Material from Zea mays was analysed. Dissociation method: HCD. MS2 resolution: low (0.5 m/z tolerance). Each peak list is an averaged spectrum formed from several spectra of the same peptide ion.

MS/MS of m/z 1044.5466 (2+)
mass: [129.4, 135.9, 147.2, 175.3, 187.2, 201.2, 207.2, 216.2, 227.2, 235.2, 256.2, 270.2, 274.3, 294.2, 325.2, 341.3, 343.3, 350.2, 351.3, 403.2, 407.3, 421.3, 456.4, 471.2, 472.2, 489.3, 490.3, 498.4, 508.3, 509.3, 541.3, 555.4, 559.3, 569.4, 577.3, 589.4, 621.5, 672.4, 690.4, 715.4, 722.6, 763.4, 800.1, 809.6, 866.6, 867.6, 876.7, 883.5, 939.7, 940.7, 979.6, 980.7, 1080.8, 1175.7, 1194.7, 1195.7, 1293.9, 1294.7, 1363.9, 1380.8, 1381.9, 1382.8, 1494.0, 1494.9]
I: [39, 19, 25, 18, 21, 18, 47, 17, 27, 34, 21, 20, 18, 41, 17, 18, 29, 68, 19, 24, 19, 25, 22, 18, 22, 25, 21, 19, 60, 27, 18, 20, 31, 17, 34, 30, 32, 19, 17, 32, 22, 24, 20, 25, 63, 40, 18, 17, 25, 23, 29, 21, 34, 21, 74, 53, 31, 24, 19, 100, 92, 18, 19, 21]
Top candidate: SFDASSISVNTLGSTITLFK
Confidence: 99%
Mods: none | Chemical formula: C93H150N22O32 | Monoisotopic mass: 2087.0787 Da | Explained intensity: 61% | Bond coverage: 17 of 19 | Order not shown by the fragments: S1-F2, I16-T17
Matched peaks: 147.2 -> y1 | 294.2 -> y2 | 407.3 -> y3 | 621.5 -> y5 | 722.6 -> y6 | 809.6 -> y7 | 866.6 -> y8 | 979.6 -> y9 | 1080.8 -> y10 | 1194.7 -> y11 | 1293.9 -> y12 | 1380.8 -> y13 | 1494.0 -> y14 | 235.2 -> b2 | 350.2 -> b3 | 421.3 -> b4 | 508.3 -> b5 | 1363.9 -> y13-NH3 | 403.2 -> b4-H2O | 577.3 -> b6-H2O | 690.4 -> b7-H2O | 207.2 -> a2 | 351.3 -> b3 isotope | 509.3 -> b5 isotope | 867.6 -> y8 isotope | 980.7 -> y9 isotope | 1195.7 -> y11 isotope | 1294.7 -> y12 isotope | 1381.9 -> y13 isotope | 1494.9 -> y14 isotope